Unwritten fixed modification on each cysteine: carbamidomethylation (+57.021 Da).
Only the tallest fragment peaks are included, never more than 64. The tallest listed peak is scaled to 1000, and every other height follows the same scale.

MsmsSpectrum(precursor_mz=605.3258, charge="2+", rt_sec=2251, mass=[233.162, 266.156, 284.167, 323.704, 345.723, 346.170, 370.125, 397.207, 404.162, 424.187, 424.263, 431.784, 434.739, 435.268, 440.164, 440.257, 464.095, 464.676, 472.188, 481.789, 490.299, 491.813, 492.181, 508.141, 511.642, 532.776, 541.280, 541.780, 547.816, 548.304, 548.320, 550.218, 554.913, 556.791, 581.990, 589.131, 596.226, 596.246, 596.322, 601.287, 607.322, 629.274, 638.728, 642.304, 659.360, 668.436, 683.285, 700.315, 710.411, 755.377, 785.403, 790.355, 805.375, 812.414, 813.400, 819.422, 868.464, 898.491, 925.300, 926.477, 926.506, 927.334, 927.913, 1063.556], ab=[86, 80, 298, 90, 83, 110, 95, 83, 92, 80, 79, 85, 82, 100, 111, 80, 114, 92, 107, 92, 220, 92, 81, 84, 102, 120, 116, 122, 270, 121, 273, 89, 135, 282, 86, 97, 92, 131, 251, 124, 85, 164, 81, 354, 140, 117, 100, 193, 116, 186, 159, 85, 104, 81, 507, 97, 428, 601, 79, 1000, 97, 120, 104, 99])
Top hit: DDRIEALLHK
Certainty: 99%
Modifications: none; Elemental formula: C52H88N16O17; Error: -11.8 ppm; Explained intensity: 47%; Backbone bonds with an ion: 8 of 9; Specificity: one end was not made by the enzyme; Order not shown by the fragments: R3-I4
Annotated peaks: y2-H2O 266.156, y2 284.167, b3-NH3 370.125, int ALLH 435.268, y8-NH3++ 481.789, y8++ 490.299, y9++ 547.816, y9++ 13C 548.320, precursor-H2O++ 596.322, a5 601.287, b5 629.274, b6-NH3 683.285, b6 700.315, y6 710.411, a7 785.403, b7 813.400, a8 898.491, b8 926.477, b9 1063.556

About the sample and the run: Protein cleavage by trypsin. Note that the instrument was timsTOF Pro.